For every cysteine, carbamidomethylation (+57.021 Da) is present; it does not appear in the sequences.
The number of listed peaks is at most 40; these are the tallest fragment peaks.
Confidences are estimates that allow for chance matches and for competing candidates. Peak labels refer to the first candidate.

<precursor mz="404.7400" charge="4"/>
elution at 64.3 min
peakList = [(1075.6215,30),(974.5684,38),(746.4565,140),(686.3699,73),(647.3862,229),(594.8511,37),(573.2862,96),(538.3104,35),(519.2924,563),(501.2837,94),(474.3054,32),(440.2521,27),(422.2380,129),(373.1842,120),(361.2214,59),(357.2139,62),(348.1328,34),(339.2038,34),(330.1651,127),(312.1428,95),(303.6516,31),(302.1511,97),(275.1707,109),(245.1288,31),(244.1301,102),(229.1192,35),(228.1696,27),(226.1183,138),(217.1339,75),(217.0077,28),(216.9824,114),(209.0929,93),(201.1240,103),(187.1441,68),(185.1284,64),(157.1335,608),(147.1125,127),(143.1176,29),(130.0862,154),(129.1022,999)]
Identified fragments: [(129.1022, "y1-H2O"), (130.0862, "y1-NH3"), (147.1125, "y1"), (157.1335, "a2"), (185.1284, "b2"), (201.1240, "y2-NH3"), (217.1339, "PF-CO internal"), (228.1696, "VK internal"), (229.1192, "ID internal"), (244.1301, "DK internal"), (245.1288, "PF internal"), (275.1707, "y3"), (302.1511, "PFG internal"), (330.1651, "LTD internal"), (357.2139, "IDK internal"), (373.1842, "PFGA internal"), (422.2380, "y4"), (519.2924, "y5"), (538.3104, "y10^2"), (594.8511, "y11^2"), (647.3862, "y6"), (746.4565, "y7"), (974.5684, "y9"), (1075.6215, "y10")]
Peptide call: AIDKLTDIVKPFGAK
Reliability: 99%
Could also be: none close
Mods: none; Chemical formula: C75H126N18O21; Monoisotopic mass: 1614.9345 Da; Intensity explained: 79%; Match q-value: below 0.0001; From protein: Aspartate--tRNA ligase 2 (aspS2, Q8DRV9); Residues: 333-347; Measured neutral mass: 1614.931 Da

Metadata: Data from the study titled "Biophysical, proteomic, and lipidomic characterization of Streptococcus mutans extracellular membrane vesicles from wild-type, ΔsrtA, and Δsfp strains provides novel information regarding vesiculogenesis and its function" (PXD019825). Taxonomy: Streptococcus mutans serotype C. Digestion was done with trypsin. Instrument used: Q Exactive HF.